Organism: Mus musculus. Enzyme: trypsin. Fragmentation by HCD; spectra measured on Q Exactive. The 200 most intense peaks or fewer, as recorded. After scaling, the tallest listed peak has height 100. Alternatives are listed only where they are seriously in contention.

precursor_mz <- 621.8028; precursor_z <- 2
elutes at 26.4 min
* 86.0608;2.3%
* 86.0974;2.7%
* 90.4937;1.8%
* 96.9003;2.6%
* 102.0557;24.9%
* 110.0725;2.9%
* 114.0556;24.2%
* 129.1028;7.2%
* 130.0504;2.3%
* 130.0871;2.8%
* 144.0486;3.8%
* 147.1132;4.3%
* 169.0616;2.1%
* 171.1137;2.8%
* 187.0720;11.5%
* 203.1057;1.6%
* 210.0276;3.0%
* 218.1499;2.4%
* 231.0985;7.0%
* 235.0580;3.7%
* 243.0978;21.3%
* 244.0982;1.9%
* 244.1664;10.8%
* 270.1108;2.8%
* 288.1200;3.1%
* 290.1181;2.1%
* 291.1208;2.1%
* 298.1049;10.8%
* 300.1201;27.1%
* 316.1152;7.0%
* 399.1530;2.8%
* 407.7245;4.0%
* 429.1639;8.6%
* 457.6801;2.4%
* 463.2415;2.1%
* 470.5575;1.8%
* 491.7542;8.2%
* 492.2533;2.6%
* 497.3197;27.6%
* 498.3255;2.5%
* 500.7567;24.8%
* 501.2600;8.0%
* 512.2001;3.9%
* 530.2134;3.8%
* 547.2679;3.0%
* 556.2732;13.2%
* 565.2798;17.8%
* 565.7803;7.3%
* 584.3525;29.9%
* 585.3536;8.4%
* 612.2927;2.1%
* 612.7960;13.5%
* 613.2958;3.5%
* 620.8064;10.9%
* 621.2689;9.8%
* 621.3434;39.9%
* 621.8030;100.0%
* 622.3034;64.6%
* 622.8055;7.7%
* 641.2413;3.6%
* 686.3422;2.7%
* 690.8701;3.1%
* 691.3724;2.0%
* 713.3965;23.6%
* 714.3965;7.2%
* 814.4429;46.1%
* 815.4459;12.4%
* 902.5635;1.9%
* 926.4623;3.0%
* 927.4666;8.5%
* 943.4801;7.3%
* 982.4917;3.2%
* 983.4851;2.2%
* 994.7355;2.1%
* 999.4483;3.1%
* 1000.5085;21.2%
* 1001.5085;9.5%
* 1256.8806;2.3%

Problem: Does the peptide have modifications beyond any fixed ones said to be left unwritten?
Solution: Yes. The peptide carries the following: acetylation on the N-terminus.

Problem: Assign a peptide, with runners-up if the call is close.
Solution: (+42.01)-AEGETESPRPK
How sure: very high, 99%

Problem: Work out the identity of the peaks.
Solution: 147.1132 y1 +K | 244.1664 y2 +P | 497.3197 y4 +PR | 584.3525 y5 +S | 713.3965 y6 +E | 814.4429 y7 +T | 407.7245 y7²⁺ | 943.4801 y8 +E | 1000.5085 y9 +G | 500.7567 y9²⁺ | 565.2798 y10²⁺ +E | 114.0556 b1 +(+42.01)-A | 243.0978 b2 +E | 300.1201 b3 +G | 429.1639 b4 +E | 530.2134 b5 +T | 999.4483 b9 | 129.1028 y1-H2O | 130.0871 y1-NH3 | 926.4623 y8-NH3 | 463.2415 y8-H2O²⁺ | 982.4917 y9-H2O | 491.7542 y9-H2O²⁺ | 556.2732 y10-H2O²⁺ | 512.2001 b5-H2O | 641.2413 b6-H2O | 86.0608 a1 | 612.7960 precursor-H2O²⁺ | 621.8030 precursor²⁺ | 169.0616 int(EG-H2O) | 187.0720 int(EG) | 231.0985 int(ET) | 270.1108 int(GET-H2O) | 288.1200 int(GET) | 298.1049 int(EGE-H2O) | 316.1152 int(EGE) | 102.0557 imm(E) | 492.2533 y9-H2O²⁺ M+1 | 498.3255 y4 M+1 | 501.2600 y9²⁺ M+1 | 565.7803 y10²⁺ M+1 | 585.3536 y5 M+1 | 613.2958 precursor-H2O²⁺ M+1 | 622.3034 precursor²⁺ M+1 | 622.8055 precursor²⁺ M+2 | 714.3965 y6 M+1 | 815.4459 y7 M+1 | 1001.5085 y9 M+1

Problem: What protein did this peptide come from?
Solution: Insulin-induced gene 2 protein (Insig2, Q91WG1), residues 2 to 12.

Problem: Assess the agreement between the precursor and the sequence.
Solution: Calculation gives m/z 621.8017, hence an error of +1.8 ppm.

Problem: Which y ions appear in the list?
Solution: y1, y2, y4, y5, y6, y7, y8, y9 and y10.